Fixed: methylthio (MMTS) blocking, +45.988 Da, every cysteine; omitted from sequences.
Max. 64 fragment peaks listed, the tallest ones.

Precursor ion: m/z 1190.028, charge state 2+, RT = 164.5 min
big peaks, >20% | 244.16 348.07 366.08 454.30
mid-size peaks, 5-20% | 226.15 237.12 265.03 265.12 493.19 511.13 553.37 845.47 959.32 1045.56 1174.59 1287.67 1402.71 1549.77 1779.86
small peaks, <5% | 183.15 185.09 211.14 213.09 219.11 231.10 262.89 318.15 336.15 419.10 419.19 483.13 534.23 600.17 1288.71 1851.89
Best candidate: CDTYATEFDLEAEEYVPLPK [very high, 99%]
Mods: only the fixed ones
Monoisotopic mass: 2378.0334 Da
Explained intensity: 92%
Bonds covered: 12 of 19
Protein match: RuvB-like 1 (RUVBL1, Q9Y265)
Location: 206-225
Protein's organism: Homo sapiens
Residues whose order the peaks leave open: C1-D2, Y4-A5, T6-E7, A12-E13, E14-Y15, P17-L18, P19-K20
Fragment matches: 454.30 (y_4) | 244.16 (y_2) | 366.08 (b_3) | 348.07 (b_3-H2O) | 1045.56 (y_9) | 553.37 (y_5) | 1402.71 (y_12) | 1549.77 (y_13) | 265.03 (b_2) | 237.12 (int(TY-CO)) | 1174.59 (y_10) | 1779.86 (y_15) | 226.15 (y_2-H2O) | 1287.67 (y_11) | 959.32 (b_8-H2O) | 845.47 (y_7) | 265.12 (int(TY)) | 511.13 (b_4-H2O) | 493.19 (int(TEFD)) | 600.17 (b_5) | 336.15 (int(TYA)) | 211.14 (int(PL)) | 318.15 (int(TYA-H2O)) | 231.10 (int(TE)) | 213.09 (int(TE-H2O)) | 183.15 (int(PL-CO))

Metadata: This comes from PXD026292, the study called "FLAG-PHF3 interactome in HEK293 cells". Sample: Homo sapiens. Conditions of this sample: strain: HEK293T; material: cells (anti-FLAG immunoprecipitate); time: 48 h after transfection; extract: glycine eluate, trypsin digest. Digestion was done with trypsin. Peptides were fragmented with HCD and the spectra were recorded on Q Exactive.